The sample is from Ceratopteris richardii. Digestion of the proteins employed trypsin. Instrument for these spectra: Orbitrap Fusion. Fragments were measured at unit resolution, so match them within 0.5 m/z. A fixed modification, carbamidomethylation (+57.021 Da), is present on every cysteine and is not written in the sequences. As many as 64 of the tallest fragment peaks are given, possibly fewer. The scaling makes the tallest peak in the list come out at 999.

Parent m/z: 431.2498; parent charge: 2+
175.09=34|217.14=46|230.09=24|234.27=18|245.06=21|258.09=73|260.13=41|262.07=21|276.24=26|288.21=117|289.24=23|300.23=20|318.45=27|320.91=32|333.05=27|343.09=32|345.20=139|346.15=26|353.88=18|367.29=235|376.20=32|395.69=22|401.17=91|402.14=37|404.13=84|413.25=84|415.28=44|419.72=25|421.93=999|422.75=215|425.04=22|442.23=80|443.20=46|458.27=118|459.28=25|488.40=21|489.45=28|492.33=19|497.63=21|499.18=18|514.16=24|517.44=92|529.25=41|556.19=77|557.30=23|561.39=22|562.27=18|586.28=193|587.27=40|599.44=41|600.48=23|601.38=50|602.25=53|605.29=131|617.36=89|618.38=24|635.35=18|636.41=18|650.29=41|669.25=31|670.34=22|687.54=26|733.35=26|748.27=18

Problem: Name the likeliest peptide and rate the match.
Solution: {"AGFGALGLR": "99%"}

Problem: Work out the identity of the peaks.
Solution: 175.09 (y1) | 258.09 (b3-H2O) | 276.24 (b3) | 288.21 (y2) | 333.05 (b4) | 345.20 (y3) | 367.29 (y7²⁺) | 376.20 (a5) | 404.13 (b5) | 421.93 (prec-H2O²⁺) | 458.27 (y4) | 459.28 (y4+i) | 529.25 (y5) | 556.19 (b7-H2O) | 557.30 (b7-H2O+i) | 586.28 (y6) | 587.27 (y6+i) | 669.25 (b8-H2O) | 733.35 (y7)

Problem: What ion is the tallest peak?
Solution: The peak at m/z 421.93 is assigned to prec-H2O²⁺, which represents the whole peptide after loss of water.

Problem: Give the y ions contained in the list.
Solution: y1, y2, y3, y4, y5, y6 and y7.